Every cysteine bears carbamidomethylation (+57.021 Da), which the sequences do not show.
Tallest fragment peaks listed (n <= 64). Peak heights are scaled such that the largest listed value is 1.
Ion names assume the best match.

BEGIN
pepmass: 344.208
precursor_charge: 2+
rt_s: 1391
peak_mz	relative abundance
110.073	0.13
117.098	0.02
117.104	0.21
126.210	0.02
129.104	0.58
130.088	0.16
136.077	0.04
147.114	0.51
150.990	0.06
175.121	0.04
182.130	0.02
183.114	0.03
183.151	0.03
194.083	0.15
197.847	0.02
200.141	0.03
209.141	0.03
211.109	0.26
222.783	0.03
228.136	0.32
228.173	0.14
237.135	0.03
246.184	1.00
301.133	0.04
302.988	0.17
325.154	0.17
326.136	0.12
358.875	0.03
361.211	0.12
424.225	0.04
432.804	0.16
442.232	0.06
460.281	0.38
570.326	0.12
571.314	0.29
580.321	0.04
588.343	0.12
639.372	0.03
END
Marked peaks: {"147.114": "y1", "246.184": "y2", "361.211": "y3", "460.281": "y4", "588.343": "y5", "228.136": "b2", "442.232": "b4", "129.104": "y1-H2O", "130.088": "y1-NH3", "228.173": "y2-H2O", "570.326": "y5-H2O", "571.314": "y5-NH3", "211.109": "b2-NH3", "424.225": "b4-H2O", "200.141": "a2"}
Putative IDs:
- VQVDVK (very strong)
Share of listed intensity explained: 72%
Measured neutral mass: 686.401 Da

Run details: Source species: Homo sapiens. For digestion, trypsin was used. The technique used to fragment the peptides was HCD.